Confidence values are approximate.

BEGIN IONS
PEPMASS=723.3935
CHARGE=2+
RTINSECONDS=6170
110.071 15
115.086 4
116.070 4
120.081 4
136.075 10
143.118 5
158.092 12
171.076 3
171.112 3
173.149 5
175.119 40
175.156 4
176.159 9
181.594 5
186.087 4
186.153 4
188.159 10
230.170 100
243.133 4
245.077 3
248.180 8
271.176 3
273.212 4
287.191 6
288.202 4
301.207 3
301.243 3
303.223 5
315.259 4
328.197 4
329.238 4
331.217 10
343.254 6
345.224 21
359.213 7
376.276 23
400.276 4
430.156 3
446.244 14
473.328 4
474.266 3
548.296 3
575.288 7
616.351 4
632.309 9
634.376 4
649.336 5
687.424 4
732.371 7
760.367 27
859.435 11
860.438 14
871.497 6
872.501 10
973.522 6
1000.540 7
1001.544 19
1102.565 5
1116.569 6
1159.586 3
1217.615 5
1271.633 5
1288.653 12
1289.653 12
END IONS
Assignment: [TMT6plex]-TDEGQVLEGLR [99%]
Theoretical neutral mass: 1444.7725 Da | Share of listed intensity explained: 50% | Cleavages seen: 10 of 10 | Neutral mass: 1444.772 Da | Residues the ladder does not order: none
Peak annotations: y(1)-NH3 (158.092); y(1) (175.119); tag ion (230.170); y(2)-NH3 (271.176); y(2) (288.202); a(1) (303.223); y(3)-NH3 (328.197); b(1) (331.217); y(3) (345.224); internal DEGQ (430.156); b(2) (446.244); y(4) (474.266); b(3) (575.288); b(4) (632.309); a(5) (732.371); b(5) (760.367); b(6) (859.435); y(8) (871.497); y(9) (1000.540)

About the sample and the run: The sample was prepared from Sus scrofa domesticus. Recorded for this sample: material: lung tissue; tmt mix: control and hydrogen sulfide inhalation lung samples; fraction: fraction 4. Cleavage enzyme: trypsin. Recorded with HCD fragmentation (instrument: Orbitrap Fusion Lumos).